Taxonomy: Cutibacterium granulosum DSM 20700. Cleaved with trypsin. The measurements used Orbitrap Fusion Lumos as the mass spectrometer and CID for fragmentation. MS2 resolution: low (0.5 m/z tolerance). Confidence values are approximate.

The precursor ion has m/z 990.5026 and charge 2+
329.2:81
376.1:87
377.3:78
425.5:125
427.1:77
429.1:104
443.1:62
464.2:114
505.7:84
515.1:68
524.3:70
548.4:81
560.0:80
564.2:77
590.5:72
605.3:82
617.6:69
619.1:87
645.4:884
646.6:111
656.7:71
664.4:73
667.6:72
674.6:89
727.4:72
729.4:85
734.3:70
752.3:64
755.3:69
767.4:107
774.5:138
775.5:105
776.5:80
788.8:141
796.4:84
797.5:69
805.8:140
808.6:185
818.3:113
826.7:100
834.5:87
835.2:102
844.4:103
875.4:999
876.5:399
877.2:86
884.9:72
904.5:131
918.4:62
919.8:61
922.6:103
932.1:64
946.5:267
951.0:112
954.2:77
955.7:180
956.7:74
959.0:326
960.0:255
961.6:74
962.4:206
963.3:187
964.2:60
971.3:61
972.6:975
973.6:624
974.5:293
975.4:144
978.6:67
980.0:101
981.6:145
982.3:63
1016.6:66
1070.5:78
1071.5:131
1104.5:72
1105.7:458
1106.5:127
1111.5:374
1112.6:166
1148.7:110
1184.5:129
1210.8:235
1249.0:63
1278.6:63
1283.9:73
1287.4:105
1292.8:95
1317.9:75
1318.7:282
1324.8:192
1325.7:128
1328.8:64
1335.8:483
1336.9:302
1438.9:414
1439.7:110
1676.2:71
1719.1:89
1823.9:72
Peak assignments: 329.2 = b3 | 425.5 = b5-H2O | 524.3 = b6-H2O | 548.4 = y5 | 645.4 = y6 | 656.7 = b7 | 774.5 = y7 | 826.7 = y17²⁺ | 875.4 = y8 | 876.5 = y8+i | 877.2 = y18²⁺ | 978.6 = a11 | 981.6 = parent-H2O²⁺ | 1105.7 = b12 | 1106.5 = b12+i | 1111.5 = y10 | 1112.6 = y10+i | 1210.8 = y11 | 1317.9 = b14-H2O | 1318.7 = b14-NH3 | 1324.8 = y13 | 1325.7 = y13+i | 1335.8 = b14 | 1336.9 = b14+i | 1438.9 = y14 | 1719.1 = b18
Likeliest peptide: NLTGGVNGGVHVTEPTNASR [very strong, 99%]
Elemental formula: C81H134N28O30; Calculated monoisotopic mass: 1978.9821 Da; Mass error: +4.3 ppm; Explained intensity: 42%; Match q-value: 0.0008; Observed mass: 1978.991 Da; Specificity: one end was not made by the enzyme; Order not shown by the fragments: N1-L2, G4-V6, H11-V12, T16-A18, S19-R20